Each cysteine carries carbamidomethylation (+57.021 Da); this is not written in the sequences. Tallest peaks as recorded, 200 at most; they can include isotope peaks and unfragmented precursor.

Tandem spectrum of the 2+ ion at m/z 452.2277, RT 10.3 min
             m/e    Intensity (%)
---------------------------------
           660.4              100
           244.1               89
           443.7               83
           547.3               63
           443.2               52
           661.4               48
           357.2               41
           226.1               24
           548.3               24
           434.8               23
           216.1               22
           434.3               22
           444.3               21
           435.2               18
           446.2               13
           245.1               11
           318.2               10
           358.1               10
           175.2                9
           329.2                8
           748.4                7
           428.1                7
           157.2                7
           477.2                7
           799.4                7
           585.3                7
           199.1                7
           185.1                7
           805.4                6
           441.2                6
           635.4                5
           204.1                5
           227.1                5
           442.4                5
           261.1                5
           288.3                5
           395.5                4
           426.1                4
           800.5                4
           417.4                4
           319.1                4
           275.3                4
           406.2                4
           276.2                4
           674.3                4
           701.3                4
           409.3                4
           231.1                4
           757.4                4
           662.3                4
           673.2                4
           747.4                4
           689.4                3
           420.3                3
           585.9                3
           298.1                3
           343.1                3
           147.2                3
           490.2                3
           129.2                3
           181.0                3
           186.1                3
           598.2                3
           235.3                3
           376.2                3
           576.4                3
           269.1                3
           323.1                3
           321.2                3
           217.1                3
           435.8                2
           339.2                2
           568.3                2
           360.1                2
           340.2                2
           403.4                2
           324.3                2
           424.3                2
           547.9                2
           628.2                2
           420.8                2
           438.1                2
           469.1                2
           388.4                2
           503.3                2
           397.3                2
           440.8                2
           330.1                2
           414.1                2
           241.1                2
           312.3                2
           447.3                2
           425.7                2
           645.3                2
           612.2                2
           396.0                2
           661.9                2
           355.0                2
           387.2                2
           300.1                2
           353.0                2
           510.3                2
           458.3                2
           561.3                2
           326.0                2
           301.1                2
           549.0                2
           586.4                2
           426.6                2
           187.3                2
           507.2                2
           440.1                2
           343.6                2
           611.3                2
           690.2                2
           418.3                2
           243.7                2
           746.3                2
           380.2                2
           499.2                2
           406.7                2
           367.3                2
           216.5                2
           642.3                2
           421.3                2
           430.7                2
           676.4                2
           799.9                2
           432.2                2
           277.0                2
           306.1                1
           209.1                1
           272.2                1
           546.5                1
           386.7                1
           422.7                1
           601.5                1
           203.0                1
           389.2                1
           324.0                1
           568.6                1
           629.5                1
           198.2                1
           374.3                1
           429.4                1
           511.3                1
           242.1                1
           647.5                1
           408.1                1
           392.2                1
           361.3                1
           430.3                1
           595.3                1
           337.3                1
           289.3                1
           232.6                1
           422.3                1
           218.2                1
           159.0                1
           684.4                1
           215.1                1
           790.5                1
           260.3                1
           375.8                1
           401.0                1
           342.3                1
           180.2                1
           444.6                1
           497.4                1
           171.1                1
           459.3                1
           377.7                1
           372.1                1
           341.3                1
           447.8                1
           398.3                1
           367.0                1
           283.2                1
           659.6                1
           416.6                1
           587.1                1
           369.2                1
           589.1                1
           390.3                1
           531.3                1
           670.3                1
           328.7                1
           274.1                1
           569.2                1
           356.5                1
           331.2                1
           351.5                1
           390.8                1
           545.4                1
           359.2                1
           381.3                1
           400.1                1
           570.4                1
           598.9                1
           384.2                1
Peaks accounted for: y1 147.2, y2 204.1, y3 261.1, y4 318.2, y5 446.2, y6 547.3, y7 660.4, b2 244.1, b3 357.2, b8 757.4, y1-H2O 129.2, b2-H2O 226.1, b3-H2O 339.2, b4-NH3 441.2, b5-H2O 568.3, a2 216.1, a3 329.2, p-H2O²⁺ 443.7, b3 13C 358.1, y5 13C 447.3, y7 13C 661.4
Top hit: NELTQGGGK
Posterior probability: 0.99
PTMs: none
Precursor error: -5.4 ppm
Intensity explained: 49%
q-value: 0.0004
Taxon: Prymnesium parvum
Observed mass: 902.441 Da

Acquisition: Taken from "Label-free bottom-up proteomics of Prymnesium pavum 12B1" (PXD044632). Biological source: Prymnesium parvum. Enzyme: trypsin. Instrument: Orbitrap Fusion, CID. Low-resolution MS/MS; allow 0.5 m/z on fragment masses.